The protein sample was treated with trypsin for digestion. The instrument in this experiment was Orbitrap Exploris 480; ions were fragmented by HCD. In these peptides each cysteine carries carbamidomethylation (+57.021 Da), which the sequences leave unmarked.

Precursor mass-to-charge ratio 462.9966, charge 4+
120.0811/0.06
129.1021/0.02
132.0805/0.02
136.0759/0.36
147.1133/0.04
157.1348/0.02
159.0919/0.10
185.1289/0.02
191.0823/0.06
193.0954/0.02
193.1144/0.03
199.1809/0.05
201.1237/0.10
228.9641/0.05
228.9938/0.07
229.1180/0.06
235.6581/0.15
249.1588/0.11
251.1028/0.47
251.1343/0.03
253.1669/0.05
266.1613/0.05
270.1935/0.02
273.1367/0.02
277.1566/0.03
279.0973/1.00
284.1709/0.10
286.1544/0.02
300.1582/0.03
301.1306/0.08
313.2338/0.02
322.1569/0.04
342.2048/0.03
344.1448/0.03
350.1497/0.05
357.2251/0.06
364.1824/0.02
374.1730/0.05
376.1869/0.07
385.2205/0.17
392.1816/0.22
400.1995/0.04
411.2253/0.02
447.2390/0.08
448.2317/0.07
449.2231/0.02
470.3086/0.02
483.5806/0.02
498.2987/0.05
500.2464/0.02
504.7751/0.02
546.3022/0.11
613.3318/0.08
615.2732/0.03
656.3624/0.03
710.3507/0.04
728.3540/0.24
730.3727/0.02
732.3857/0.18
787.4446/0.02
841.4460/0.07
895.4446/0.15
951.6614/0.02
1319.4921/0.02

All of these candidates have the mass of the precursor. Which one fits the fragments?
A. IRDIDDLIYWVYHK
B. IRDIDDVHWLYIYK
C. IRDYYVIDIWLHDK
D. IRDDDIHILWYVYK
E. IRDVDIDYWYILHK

IRDIDDLIYWVYHK, listed as A. Matched fragment ions of the b and y series: 15 for A, 7 for B, 4 for C, 8 for D and 6 for E.

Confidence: 99%
Ions assigned:
147.1133 → y(1)
284.1709 → y(2)
447.2390 → y(3)
546.3022 → y(4)
732.3857 → y(5)
895.4446 → y(6)
448.2317 → y(6)²⁺
504.7751 → y(7)²⁺
270.1935 → b(2)
385.2205 → b(3)
193.1144 → b(3)²⁺
498.2987 → b(4)
613.3318 → b(5)
728.3540 → b(6)
841.4460 → b(7)
129.1021 → y(1)-H2O
266.1613 → y(2)-H2O
253.1669 → b(2)-NH3
710.3507 → b(6)-H2O
357.2251 → a(3)
470.3086 → a(4)
342.2048 → internal DLI
344.1448 → internal DID
400.1995 → internal VYH
449.2231 → internal YWV
500.2464 → internal RDID
136.0759 → immonium Y
159.0919 → immonium W